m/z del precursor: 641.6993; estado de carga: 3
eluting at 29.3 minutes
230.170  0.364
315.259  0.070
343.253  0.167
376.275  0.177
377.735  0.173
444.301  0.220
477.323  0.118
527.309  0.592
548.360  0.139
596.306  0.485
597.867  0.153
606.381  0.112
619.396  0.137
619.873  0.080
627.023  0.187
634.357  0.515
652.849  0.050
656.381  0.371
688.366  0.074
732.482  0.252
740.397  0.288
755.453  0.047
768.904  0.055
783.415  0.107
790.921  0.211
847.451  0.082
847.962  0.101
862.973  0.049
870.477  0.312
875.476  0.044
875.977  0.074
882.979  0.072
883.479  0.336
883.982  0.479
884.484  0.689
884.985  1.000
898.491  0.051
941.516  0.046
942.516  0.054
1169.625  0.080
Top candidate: [TMT6plex]-LTPDVDALDIAATK[TMT6plex] and a sodium ion in place of a proton (+21.982 Da), position not fixed by the fragments (prob. 0.90)
From protein: 60S ribosomal protein L25-like protein (CTHT_0023650, G0S507)
Position in protein: 139-152
Species: Chaetomium thermophilum
Precursor neutral mass: 1922.076 Da
Ions assigned:
* 527.309 = y8²⁺
* 634.357 = y10²⁺
* 656.381 = b4
* 230.170 = whole tag
* 870.477 = b6
* 740.397 = y12²⁺
* 732.482 = y5
* 444.301 = b2
* 790.921 = y13²⁺
* 376.275 = y1
* 343.253 = b1
* 548.360 = y3
* 619.396 = y4
* 477.323 = y2
* 315.259 = a1
* 942.516 = b7 isotope
* 755.453 = b5
* 941.516 = b7

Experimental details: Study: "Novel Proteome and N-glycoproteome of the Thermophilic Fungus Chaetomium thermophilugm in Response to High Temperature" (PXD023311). The sample material stems from Thermochaetoides thermophila. Sample details: strain: CGMCC 3.17990; material: mycelium; medium: CCM medium; time: 3 days growth; temperature: 30, 50 and 55 °C mixed in one TMT set; fraction: 15. The digest was prepared with trypsin. Acquired on Q Exactive Plus with HCD.